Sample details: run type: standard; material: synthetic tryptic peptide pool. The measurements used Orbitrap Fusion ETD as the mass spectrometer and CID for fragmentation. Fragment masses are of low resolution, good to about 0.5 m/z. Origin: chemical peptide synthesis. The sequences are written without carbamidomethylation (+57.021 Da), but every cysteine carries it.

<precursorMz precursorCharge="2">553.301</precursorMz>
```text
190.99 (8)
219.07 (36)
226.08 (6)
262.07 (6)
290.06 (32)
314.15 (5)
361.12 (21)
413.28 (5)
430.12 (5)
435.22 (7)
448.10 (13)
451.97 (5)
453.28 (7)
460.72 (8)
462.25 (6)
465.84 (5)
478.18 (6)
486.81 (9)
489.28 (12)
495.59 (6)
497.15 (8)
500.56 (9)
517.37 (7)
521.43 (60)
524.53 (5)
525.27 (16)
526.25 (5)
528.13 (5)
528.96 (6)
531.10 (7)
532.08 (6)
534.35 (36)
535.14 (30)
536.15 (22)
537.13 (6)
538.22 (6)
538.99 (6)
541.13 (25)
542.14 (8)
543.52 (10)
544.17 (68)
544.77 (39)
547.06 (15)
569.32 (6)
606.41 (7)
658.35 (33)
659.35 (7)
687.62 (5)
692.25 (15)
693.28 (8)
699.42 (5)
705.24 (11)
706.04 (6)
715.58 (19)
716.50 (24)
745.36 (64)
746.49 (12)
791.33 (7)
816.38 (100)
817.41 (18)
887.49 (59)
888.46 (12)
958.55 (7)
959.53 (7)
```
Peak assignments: 462.25: y4; 658.35: y6; 745.36: y7; 816.38: y8; 887.49: y9; 958.55: y10; 219.07: b2; 290.06: b3; 448.10: b5; 959.53: b10; 430.12: b5-H2O; 190.99: a2; 262.07: a3; 361.12: b4 or y3; 544.17: precursor-H2O^2+; 659.35: y6 iso1; 746.49: y7 iso1; 817.41: y8 iso1; 888.46: y9 iso1
Match: M[+15.9949]AAASPVTLTK
Probability: 0.99
Modified residues: oxidation on M1 | Theoretical neutral mass: 1104.5849 Da | Bond coverage: 7 of 10 | Precursor neutral mass: 1104.587 Da | Order taken from the database: P6-V7, T8-T10